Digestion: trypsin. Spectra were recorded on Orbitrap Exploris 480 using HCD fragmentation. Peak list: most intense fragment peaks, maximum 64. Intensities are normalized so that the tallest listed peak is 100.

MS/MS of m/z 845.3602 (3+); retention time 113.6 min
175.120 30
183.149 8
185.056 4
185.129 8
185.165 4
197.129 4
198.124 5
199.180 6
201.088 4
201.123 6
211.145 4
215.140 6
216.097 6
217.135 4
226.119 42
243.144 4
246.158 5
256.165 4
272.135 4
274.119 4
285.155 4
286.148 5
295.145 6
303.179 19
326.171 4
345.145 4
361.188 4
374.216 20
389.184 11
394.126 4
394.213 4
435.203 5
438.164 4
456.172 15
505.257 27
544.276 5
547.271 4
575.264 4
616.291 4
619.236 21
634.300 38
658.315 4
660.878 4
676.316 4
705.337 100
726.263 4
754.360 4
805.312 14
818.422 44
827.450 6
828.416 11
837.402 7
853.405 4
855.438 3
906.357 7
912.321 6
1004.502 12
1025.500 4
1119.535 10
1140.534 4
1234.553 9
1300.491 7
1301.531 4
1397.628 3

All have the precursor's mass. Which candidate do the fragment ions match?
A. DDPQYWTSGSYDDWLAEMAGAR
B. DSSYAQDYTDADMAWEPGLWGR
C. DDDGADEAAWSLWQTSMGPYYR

Which one? A, DDPQYWTSGSYDDWLAEMAGAR. b and y ions matched: 16 for A, 1 for B and 1 for C.

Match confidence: secure
Assignments:
y1: 175.120
y2: 246.158
y3: 303.179
y4: 374.216
y5: 505.257
y6: 634.300
y7: 705.337
y8: 818.422
y9: 1004.502
y10: 1119.535
y11: 1234.553
y12: 1397.628
b4: 456.172
b5: 619.236
b6: 805.312
b7: 906.357
y3-NH3: 286.148
y6-H2O: 616.291
b4-H2O: 438.164
int. LA: 185.129
int. PQ-CO: 198.124
int. AE: 201.088
int. PQ: 226.119
int. PQY: 389.184
int. YDD: 394.126
int. PQYW: 575.264